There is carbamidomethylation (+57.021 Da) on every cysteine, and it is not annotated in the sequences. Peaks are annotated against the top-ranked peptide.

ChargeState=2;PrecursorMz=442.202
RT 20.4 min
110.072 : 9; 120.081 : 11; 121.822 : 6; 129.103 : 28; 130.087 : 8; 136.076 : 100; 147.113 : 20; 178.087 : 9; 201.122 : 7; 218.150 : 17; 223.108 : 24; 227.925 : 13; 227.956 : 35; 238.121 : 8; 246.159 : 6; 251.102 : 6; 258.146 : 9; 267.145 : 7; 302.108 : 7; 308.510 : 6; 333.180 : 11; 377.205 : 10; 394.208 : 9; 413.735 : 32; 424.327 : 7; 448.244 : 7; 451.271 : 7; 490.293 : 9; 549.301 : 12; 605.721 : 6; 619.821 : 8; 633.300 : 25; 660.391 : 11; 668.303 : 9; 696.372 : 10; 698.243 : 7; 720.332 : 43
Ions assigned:
129.103 y1-H2O
130.087 y1-NH3
136.076 immonium Y
147.113 y1
201.122 y2-NH3
218.150 y2
223.108 a2
251.102 b2
333.180 y3
633.300 y6
720.332 y7
Peptide matches:
1. YSGGWDAK - very strong, 99%
PTMs: none | Molecular formula: C40H54N10O13 | Monoisotopic mass: 882.3872 Da | Bonds covered: 5 of 7 | From protein: 17-beta-hydroxysteroid dehydrogenase type 6 (HSD17B6, G5BB63) | Protein's organism: Heterocephalus glaber

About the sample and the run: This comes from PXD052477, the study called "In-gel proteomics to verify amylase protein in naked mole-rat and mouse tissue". Organisms in this study: Mus musculus and Heterocephalus glaber. Sample details: extract: in-gel tryptic digest. Proteins were subjected to digestion with trypsin. Note that the data were acquired on Orbitrap Exploris 480 with HCD fragmentation.